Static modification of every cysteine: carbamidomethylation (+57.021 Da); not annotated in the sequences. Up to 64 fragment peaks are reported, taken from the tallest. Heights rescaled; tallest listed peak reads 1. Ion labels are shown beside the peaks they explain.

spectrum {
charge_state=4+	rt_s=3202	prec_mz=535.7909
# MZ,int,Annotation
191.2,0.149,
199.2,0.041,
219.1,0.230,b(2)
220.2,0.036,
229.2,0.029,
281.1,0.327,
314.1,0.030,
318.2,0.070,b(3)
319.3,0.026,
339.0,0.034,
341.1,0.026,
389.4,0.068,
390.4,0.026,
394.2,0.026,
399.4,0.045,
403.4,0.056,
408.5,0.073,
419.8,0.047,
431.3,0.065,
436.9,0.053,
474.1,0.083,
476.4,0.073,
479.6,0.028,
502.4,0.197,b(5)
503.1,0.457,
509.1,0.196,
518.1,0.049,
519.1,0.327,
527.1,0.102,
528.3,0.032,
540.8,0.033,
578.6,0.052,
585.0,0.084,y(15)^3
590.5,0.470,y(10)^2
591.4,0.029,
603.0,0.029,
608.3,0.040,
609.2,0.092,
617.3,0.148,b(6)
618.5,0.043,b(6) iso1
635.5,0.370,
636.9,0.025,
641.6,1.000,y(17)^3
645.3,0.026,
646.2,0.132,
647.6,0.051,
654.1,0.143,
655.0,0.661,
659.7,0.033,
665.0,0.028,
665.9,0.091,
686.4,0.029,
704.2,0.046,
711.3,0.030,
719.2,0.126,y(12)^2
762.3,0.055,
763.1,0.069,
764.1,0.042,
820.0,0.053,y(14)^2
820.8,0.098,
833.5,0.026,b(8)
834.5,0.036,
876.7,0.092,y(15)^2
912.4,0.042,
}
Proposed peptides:
1) FAVALDSEQNNIHVKDIVK, 0.99
Cleavages seen: 8 of 18
Protein match: Transcription elongation factor SPT5 (SUPT5H, O00267)
Organism: Homo sapiens
Measured neutral mass: 2139.134 Da
Residues whose order the peaks leave open: F1-A2, N10-K19

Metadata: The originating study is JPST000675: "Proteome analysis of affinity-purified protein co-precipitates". Sample from Homo sapiens. Recorded for this sample: strain: HEK293T; material: nucleosome/chromatin fraction; extract: affinity purification. For digestion, trypsin was used. Fragment m/z values are accurate only to about 0.5.